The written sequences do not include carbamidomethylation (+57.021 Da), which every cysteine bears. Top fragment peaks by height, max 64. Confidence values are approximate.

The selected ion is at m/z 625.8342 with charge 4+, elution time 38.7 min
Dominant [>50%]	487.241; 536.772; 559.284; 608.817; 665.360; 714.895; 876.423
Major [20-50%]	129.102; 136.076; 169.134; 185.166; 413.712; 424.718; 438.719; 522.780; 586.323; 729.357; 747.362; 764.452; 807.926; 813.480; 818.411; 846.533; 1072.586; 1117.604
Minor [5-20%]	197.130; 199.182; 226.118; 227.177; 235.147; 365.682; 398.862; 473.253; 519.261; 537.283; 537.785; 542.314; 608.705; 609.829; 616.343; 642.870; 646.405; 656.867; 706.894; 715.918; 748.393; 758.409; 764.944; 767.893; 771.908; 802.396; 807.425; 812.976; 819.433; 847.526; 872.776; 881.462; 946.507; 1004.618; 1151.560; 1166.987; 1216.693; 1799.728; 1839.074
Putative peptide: VKDRDDFPVVLVGNKADLESQR
Confidence in the match: 99%
Chemical formula: C108H178N32O36 | Mass error: -0.2 ppm | Organism: Homo sapiens
Peak labels:
169.13: int PV-CO
197.13: int PV
438.72: b7^2
487.24: b8^2
519.26: y4
536.77: b9^2
542.31: y15^3
559.28: y10^2
608.82: y11^2
665.36: y12^2
714.90: y13^2
729.36: b6
747.36: y6
818.41: y7
876.42: b7
946.51: y8

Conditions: Sample from Homo sapiens. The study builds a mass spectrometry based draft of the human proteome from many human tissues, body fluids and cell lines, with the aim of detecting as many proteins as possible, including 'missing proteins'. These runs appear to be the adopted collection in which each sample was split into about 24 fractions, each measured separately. Peptides were produced with trypsin as the protease. The peptide ions were fragmented by HCD.